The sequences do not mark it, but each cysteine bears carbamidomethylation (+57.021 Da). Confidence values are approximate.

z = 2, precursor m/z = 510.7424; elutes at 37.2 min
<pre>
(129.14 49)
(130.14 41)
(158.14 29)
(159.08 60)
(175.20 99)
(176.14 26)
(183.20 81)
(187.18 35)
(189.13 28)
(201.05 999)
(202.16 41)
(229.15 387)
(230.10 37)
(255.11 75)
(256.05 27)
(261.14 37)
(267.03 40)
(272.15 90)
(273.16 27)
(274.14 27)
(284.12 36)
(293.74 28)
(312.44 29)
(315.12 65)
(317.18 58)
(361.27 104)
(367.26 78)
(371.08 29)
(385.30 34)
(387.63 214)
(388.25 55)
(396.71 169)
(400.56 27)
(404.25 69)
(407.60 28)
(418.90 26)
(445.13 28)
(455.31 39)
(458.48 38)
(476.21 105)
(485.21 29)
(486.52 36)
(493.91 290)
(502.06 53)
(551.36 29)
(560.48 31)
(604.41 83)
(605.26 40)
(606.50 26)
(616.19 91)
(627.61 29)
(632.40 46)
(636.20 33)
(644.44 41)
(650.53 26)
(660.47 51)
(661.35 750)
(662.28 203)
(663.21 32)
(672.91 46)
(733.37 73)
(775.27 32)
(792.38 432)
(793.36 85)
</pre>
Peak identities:
mz,ion
201.05,a2
661.35,y6
792.38,y7
229.15,b2
662.28,y6 M+1
396.71,y7^2+
476.21,y4
361.27,y3
175.20,y1
793.36,y7 M+1
604.41,y5
605.26,y5 M+1
158.14,y1-17
274.14,y2
Likeliest peptide: DLMGQDSVR (99%)
Precursor error: -0.3 ppm | Matched intensity: 58% | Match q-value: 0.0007 | Protein: Protein translocase subunit SecA (secA, B7KUB4) | Taxon: Methylorubrum extorquens

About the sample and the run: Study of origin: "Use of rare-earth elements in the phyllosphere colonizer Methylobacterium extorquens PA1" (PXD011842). The sample was taken from Methylorubrum extorquens PA1. Proteolytic enzyme: trypsin. For these measurements the instrument was Orbitrap Fusion and fragmentation was done by HCD. The fragment scans are low resolution (about ±0.5 m/z).